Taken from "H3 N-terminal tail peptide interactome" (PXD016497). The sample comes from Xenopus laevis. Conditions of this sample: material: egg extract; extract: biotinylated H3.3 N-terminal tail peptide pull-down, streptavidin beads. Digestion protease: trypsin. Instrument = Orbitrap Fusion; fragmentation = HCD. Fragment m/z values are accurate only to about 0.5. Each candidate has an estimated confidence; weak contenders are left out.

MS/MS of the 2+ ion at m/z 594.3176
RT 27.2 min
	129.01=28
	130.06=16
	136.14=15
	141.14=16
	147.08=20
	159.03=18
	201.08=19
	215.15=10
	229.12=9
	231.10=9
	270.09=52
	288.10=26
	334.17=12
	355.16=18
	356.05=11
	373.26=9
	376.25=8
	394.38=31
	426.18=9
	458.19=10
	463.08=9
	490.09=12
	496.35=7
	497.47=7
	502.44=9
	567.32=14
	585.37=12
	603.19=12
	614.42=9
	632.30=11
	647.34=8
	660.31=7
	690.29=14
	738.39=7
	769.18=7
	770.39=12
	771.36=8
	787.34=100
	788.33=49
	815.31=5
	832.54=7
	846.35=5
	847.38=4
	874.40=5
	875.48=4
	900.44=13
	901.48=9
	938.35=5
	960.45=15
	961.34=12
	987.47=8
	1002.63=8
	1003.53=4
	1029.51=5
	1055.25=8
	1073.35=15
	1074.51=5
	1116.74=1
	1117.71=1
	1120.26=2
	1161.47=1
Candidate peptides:
- ASELPSLQNTK - firm
Bond coverage: 7 of 10
Observed mass: 1186.621 Da
Order not shown by the fragments: A1-S2, Q8-T10
Peak identities: 129.01 is y1-H2O, 141.14 is b2-H2O, 147.08 is y1, 159.03 is b2, 231.10 is y2-NH3, 270.09 is b3-H2O, 288.10 is b3, 394.38 is y7++, 490.09 is y4, 603.19 is y5, 690.29 is y6, 770.39 is y7-NH3, 787.34 is y7, 788.33 is y7 isotope, 900.44 is y8, 901.48 is y8 isotope, 1029.51 is y9